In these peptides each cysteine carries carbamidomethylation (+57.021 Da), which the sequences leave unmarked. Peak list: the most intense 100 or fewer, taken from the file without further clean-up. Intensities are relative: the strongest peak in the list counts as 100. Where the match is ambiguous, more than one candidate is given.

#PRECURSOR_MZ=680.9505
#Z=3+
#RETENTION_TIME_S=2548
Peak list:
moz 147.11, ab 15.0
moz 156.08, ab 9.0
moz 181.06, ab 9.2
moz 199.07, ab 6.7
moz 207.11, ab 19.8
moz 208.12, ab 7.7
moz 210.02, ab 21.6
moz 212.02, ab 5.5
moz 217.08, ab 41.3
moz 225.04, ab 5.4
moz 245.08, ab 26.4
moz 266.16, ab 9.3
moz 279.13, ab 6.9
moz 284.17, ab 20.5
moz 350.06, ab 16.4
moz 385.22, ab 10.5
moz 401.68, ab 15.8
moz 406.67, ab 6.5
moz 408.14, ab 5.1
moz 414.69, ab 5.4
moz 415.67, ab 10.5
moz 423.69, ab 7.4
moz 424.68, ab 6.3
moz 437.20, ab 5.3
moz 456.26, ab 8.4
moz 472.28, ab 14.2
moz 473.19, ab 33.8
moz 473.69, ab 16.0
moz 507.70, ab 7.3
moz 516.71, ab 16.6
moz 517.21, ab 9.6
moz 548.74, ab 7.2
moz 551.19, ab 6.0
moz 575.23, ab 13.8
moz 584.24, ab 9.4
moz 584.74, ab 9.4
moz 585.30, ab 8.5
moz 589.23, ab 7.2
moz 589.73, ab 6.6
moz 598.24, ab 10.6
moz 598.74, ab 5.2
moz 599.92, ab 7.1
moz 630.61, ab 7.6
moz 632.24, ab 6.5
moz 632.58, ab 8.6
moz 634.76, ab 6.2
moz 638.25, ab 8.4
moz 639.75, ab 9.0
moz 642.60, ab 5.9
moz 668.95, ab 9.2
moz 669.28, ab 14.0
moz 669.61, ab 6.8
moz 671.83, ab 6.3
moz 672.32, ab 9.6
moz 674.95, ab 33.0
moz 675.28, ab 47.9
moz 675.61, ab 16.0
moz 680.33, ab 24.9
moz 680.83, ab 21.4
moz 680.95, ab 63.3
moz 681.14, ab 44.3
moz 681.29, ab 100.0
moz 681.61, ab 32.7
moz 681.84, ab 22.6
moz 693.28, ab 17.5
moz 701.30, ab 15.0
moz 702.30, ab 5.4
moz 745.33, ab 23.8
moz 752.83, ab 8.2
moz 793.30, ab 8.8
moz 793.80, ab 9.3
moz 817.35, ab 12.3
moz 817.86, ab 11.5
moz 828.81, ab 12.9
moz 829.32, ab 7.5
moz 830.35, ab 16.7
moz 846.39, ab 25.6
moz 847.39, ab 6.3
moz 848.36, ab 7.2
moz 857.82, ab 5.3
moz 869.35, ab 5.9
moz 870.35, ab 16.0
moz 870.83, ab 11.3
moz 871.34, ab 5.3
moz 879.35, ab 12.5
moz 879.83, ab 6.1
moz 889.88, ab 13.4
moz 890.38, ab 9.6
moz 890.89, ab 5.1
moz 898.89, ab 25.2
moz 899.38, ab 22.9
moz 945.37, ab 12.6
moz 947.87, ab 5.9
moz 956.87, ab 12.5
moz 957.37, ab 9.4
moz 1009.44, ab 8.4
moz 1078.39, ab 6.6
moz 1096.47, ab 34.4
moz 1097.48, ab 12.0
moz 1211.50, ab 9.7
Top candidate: DEYERHN(deam)SYTCEATHK, 99%
Monoisotopic mass: 2039.8279 Da
Error: +0.9 ppm
Bonds covered: 14 of 15
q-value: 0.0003
Measured neutral mass: 2039.830 Da
Annotation: 147.11 is y1; 217.08 is a2; 245.08 is b2; 266.16 is y2-H2O; 284.17 is y2; 385.22 is y3; 406.67 is b6-H2O^2; 408.14 is b3; 414.69 is y7-H2O^2; 415.67 is b6^2; 423.69 is y7^2; 456.26 is y4; 473.19 is b7^2; 473.69 is b7^2 M+1; 507.70 is b8-H2O^2; 516.71 is b8^2; 517.21 is b8^2 M+1; 548.74 is y9^2; 585.30 is y5; 589.23 is b9-H2O^2; 589.73 is b9-H2O^2 M+1; 598.24 is b9^2; 598.74 is b9^2 M+1; 639.75 is b10-H2O^2; 674.95 is p-H2O^3; 675.28 is p-NH3^3; 675.61 is p-NH3^3 M+1; 680.95 is p^3; 693.28 is b5; 745.33 is y6; 752.83 is y12^2; 793.30 is b12^2; 793.80 is b12^2 M+1; 817.35 is y13^2; 817.86 is y13^2 M+1; 828.81 is b13^2; 829.32 is b13^2 M+1; 830.35 is b6; 846.39 is y7; 847.39 is y7 M+1; 870.35 is b14-H2O^2; 870.83 is b14-NH3^2; 879.35 is b14^2; 889.88 is y14-H2O^2; 890.38 is y14-H2O^2 M+1; 898.89 is y14^2; 899.38 is y14^2 M+1; 945.37 is b7; 947.87 is b15^2; 1009.44 is y8; 1096.47 is y9; 1211.50 is y10

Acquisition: The study's record names Homo sapiens and Mus musculus. The enzyme used for digestion was trypsin. Source instrument: Q Exactive.